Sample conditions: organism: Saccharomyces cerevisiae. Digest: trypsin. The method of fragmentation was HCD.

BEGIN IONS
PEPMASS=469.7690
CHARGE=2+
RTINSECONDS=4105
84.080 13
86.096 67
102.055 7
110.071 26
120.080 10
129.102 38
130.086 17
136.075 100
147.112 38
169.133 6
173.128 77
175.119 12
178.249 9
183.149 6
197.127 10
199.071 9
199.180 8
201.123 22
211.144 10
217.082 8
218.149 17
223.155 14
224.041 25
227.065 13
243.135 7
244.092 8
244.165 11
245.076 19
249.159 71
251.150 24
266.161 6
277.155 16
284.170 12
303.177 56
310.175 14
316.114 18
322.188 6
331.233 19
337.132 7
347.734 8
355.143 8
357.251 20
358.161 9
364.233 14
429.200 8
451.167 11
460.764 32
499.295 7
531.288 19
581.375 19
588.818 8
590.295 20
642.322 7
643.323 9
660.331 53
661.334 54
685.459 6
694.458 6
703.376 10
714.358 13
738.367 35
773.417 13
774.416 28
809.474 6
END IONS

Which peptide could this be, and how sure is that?
EDLIHIAK (0.99)

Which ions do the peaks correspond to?
84.080 [imm K-NH3], 86.096 [imm L/I], 102.055 [a1], 110.071 [imm H], 129.102 [y1-H2O], 130.086 [y1-NH3], 147.112 [y1], 201.123 [y2-NH3], 217.082 [a2], 218.149 [y2], 227.065 [b2-H2O], 245.076 [b2], 322.188 [int HIA], 331.233 [y3], 347.734 [y6 2+], 358.161 [b3], 364.233 [int LIH], 460.764 [parent-H2O 2+], 581.375 [y5], 590.295 [b5-H2O], 694.458 [y6], 703.376 [b6-H2O], 774.416 [b7-H2O]

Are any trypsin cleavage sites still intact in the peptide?
There are none.

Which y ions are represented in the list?
y1, y2, y3, y5 and y6.

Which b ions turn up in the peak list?
b2 and b3.

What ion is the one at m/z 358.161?
The m/z 358.161 peak is b3, meaning the first 3 residues (EDL), charge 1+.